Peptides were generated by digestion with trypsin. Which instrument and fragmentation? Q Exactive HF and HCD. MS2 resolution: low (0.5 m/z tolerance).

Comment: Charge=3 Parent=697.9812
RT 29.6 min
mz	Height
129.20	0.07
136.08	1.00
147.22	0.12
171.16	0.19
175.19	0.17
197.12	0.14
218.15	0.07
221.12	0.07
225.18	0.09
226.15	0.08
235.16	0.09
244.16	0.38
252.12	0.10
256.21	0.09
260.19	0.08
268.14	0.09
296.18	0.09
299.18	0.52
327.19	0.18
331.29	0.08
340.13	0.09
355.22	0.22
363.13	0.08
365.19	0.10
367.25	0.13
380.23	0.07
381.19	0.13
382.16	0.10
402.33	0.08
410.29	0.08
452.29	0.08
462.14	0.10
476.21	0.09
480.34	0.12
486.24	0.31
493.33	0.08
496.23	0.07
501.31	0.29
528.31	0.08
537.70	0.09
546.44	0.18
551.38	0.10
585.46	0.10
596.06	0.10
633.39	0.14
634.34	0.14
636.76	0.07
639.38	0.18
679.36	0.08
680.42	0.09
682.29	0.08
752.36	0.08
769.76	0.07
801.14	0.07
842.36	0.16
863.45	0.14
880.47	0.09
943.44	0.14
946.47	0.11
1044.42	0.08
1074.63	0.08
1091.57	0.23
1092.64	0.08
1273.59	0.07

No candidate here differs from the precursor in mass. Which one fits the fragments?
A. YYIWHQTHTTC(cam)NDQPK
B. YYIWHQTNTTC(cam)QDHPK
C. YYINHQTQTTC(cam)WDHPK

C, that is, YYINHQTQTTC(cam)WDHPK.

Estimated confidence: near certain, 99%
Fragment ions:
m/z 147.22: y1
m/z 244.16: y2
m/z 381.19: y3
m/z 496.23: y4
m/z 682.29: y5
m/z 842.36: y6
m/z 943.44: y7
m/z 1044.42: y8
m/z 1273.59: y10
m/z 769.76: y12++
m/z 327.19: b2
m/z 410.29: b6++
m/z 129.20: y1-H2O
m/z 363.13: y3-H2O
m/z 299.18: a2
m/z 136.08: immonium Y